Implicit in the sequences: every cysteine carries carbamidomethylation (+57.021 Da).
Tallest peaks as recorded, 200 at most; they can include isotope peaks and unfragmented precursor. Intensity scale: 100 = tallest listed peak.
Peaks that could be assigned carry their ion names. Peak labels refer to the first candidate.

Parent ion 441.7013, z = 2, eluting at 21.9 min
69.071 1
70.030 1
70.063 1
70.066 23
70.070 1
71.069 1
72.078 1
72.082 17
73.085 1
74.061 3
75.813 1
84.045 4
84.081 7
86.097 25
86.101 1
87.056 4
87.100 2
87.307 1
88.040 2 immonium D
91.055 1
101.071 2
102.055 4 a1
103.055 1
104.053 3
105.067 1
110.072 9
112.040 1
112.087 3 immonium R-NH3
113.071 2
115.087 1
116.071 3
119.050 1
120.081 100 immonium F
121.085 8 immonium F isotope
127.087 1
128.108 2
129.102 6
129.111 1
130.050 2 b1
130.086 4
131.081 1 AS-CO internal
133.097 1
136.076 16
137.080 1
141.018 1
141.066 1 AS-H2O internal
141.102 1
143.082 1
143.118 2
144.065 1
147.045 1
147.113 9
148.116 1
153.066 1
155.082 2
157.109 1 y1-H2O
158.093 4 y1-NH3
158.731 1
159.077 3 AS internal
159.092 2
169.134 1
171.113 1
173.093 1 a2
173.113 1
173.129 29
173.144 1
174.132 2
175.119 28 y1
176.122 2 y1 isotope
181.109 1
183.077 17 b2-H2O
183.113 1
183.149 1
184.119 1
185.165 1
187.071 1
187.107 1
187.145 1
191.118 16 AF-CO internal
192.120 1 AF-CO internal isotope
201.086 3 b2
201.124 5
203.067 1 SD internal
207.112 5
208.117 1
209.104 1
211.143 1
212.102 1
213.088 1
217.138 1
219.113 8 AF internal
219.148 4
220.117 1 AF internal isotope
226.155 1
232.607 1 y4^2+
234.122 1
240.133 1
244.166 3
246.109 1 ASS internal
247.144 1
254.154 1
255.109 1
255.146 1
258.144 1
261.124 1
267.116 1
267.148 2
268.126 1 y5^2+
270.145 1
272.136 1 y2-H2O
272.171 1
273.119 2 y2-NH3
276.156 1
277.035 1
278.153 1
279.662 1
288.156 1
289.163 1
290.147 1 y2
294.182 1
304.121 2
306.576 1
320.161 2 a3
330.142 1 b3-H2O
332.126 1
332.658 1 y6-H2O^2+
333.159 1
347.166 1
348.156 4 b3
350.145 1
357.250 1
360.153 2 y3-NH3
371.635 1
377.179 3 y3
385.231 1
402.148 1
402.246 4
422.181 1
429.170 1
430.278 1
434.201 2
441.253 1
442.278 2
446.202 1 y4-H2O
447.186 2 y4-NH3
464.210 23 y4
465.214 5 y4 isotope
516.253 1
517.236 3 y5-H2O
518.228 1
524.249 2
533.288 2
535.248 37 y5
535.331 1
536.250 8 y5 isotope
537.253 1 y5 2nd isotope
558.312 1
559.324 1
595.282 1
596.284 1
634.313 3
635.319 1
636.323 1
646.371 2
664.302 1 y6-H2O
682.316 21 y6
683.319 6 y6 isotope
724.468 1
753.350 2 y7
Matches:
- (ac)-SAFASSDR - 0.99
Modifications: acetylation on the N-terminus; Chemical formula: C36H55N11O15; Calculated mass: 881.3879 Da; Error: +0.2 ppm; Matched intensity: 53%

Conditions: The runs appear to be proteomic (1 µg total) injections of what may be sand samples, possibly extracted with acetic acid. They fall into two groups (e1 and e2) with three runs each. Protease for the digest: trypsin. Tandem mass spectra were obtained by HCD.